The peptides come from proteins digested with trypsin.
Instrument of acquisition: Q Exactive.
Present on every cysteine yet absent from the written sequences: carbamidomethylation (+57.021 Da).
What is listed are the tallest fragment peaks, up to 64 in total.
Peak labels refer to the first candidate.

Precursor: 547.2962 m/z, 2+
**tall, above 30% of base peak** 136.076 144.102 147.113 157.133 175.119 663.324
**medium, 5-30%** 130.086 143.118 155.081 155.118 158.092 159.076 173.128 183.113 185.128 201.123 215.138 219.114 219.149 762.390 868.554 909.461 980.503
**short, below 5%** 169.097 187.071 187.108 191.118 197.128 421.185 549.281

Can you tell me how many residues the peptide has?
Residues: 9.

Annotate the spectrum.
175.119 (y1 +R), 421.185 (y3 +MD), 549.281 (y4 +K), 663.324 (y5 +N), 762.390 (y6 +V), 909.461 (y7 +F), 980.503 (y8 +A), 185.128 (b2 +LA), 158.092 (y1-NH3), 157.133 (a2), 191.118 (int AF-CO), 219.114 (int AF)

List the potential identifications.
LAFVNKMDR (99%)

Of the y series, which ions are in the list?
y1, y3, y4, y5, y6, y7 and y8.

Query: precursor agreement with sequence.
With a calculated m/z of 547.2948, the error comes to +2.6 ppm.